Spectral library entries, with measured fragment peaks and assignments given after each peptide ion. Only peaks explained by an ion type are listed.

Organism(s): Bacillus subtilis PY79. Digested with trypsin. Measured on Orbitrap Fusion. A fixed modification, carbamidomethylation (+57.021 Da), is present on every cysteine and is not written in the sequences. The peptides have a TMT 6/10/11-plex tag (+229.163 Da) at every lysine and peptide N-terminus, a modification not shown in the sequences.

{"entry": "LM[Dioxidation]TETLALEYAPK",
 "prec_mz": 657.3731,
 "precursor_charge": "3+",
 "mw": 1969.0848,
 "mz_values": [473.330,837.426,1021.548,376.277,950.511,819.415,230.170,136.076,736.377,544.368,932.501,707.431,1134.634,922.516,1263.678,243.134,157.134,607.334,809.429,343.255,102.055,506.286,1345.765,185.129,993.551,215.139,315.260,207.113,235.108,197.129],
 "intensity_values": [100,50,47,38,35,32,30,20,15,13,10,10,7,6,6,5,5,4,4,4,4,4,3,3,2,2,2,2,1,1],
 "label": ["y2","b5","b7","y1","b6","b5-H2O","intact tag","Imm-Y","b4","y3","b6-H2O","y4","b8","a6","b9","LE internal","LA-CO internal","b3","a5","b1","Imm-E","b2","y10-H2O","LA internal","a7","TL internal","a1","YA-CO internal","YA internal","TL-H2O internal"]}
Reliability: 90%

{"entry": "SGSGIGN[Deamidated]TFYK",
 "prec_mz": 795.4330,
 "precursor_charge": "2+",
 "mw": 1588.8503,
 "mz_values": [230.171,803.412,787.457,518.279,376.277,603.369,539.341,959.506,686.409,631.363,902.483,461.257,688.384,317.203,904.459,374.224,433.262,289.208,1051.526,786.432,1023.532,490.283,1214.594,885.457,1129.608,876.468,500.268,1273.669,769.441,346.231,886.448,785.399,136.076,1186.598],
 "intensity_values": [100,99,97,43,37,32,27,23,20,20,19,19,19,16,13,12,11,11,11,9,6,6,6,6,6,5,5,4,4,4,4,4,4,3],
 "label": ["intact tag","b7","y4","b4","y1","a5","y2","y6","y3","b5","y5","b3","b6","b1","b8","b2","a3","a1","b9","p-H2O²⁺","a9","a4","b10","y5-NH3","y8","a8","b4-H2O","y10","y4-H2O","a2","b8-H2O","b7-H2O","Imm-Y","a10"]}
Reliability: 99%